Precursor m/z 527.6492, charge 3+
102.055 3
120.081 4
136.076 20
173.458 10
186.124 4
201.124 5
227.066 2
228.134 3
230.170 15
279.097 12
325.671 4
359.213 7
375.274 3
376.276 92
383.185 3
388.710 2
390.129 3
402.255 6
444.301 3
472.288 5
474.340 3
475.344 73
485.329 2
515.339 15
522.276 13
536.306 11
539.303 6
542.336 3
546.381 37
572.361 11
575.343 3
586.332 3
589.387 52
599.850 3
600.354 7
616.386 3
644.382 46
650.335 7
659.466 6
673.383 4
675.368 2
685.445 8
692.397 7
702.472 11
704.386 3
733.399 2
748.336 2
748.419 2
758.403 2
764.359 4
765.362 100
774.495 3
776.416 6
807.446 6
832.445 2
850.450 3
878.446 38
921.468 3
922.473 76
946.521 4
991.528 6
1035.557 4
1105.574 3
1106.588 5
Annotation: 102.055 is imm(E), 136.076 is imm(Y), 230.170 is whole tag, 279.097 is int YD, 376.276 is y(1), 402.255 is b(2), 475.344 is y(2), 515.339 is b(3), 546.381 is y(3), 616.386 is a(4), 644.382 is b(4), 659.466 is y(4), 774.495 is y(5), 807.446 is b(5), 922.473 is b(6), 1035.557 is b(7), 1106.588 is b(8)
Sequence: [+229.1629]-ATLEYDLAVK[+229.1629]
Estimated confidence: confident
Modifications: a TMT 6/10/11-plex tag on the N-terminus and a TMT 6/10/11-plex tag on K10 | Precursor mass error: +1.9 ppm | Share of listed intensity explained: 52% | Backbone bonds with an ion: 8 of 9 | From protein: Tektin-3 (TEKT3, Q9BXF9) | Protein's organism: Homo sapiens | Observed mass: 1579.926 Da | Stretches of unproven order: A1-T2
Likely also present: [+229.1629]-EYQDLLNVK[+229.1629] [z=3] - 522.276 is b(2), 589.387 is y(3), 650.335 is b(3), 702.472 is y(4), 765.362 is b(4), 878.446 is b(5), 991.528 is b(6), 1105.574 is b(7)

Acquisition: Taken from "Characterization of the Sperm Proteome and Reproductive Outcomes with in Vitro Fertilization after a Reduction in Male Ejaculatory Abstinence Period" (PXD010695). The material is from Homo sapiens. The proteins underwent trypsin digestion. The instrument was Orbitrap Fusion, and the fragmentation method was HCD.